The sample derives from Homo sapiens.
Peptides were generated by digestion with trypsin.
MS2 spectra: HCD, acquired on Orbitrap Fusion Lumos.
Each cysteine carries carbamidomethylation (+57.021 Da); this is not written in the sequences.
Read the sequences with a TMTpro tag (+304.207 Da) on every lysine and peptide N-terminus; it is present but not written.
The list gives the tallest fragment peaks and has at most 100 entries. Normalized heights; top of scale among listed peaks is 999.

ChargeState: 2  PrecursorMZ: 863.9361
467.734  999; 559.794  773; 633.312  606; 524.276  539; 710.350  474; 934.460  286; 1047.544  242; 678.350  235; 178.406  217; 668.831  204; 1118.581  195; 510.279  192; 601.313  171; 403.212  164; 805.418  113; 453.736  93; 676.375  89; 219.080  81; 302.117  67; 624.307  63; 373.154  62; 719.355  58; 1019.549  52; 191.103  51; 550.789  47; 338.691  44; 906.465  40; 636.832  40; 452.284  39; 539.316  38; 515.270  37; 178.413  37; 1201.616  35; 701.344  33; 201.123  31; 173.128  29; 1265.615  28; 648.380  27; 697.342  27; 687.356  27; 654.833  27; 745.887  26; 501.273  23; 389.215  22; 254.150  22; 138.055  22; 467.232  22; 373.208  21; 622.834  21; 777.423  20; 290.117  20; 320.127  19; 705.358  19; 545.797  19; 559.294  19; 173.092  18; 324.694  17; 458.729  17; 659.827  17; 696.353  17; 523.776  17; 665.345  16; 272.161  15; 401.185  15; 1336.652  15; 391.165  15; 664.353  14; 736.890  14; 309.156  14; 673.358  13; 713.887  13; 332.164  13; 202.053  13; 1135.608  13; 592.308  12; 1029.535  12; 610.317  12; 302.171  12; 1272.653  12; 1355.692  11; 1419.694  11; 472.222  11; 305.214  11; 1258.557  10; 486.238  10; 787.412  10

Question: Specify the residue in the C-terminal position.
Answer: Alanine, symbol A.

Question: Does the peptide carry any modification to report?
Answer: Yes. To be listed: oxidation on M8.

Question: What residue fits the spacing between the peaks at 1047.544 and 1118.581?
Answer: Subtraction gives 71.037, which matches the residue mass of alanine (A) (71.037).

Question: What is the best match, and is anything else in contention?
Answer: FSHEEIAM[Oxidation]ATVTA, probability 99%

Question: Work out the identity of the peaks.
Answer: 173.09: y2-H2O | 173.13: int TV-CO | 191.10: y2 | 201.12: int TV | 219.08: int AM[Oxidation] | 272.16: y3-H2O | 290.12: int AM[Oxidation]A | 302.12: int M[Oxidation]AT-H2O | 302.17: int TVT | 305.21: intact tag | 320.13: int M[Oxidation]AT | 332.16: int IAM[Oxidation] | 373.21: y4-H2O | 391.17: int AM[Oxidation]AT | 452.28: b1 | 515.27: b6-H2O²⁺ | 524.28: b6²⁺ | 539.32: b2 | 550.79: b7-H2O²⁺ | 559.79: b7²⁺ | 624.31: b8-H2O²⁺ | 633.31: b8²⁺ | 648.38: a3 | 659.83: b9-H2O²⁺ | 668.83: b9²⁺ | 676.38: b3 | 710.35: b10-H2O²⁺ | 719.36: b10²⁺ | 777.42: a4 | 787.41: b4-H2O | 805.42: b4 | 906.47: a5 | 934.46: b5 | 1019.55: a6 | 1029.54: b6-H2O | 1047.54: b6 | 1118.58: b7 | 1201.62: b8-CH4SO | 1265.62: b8 | 1272.65: b9-CH4SO | 1336.65: b9 | 1419.69: b10-H2O

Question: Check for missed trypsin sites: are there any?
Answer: Zero.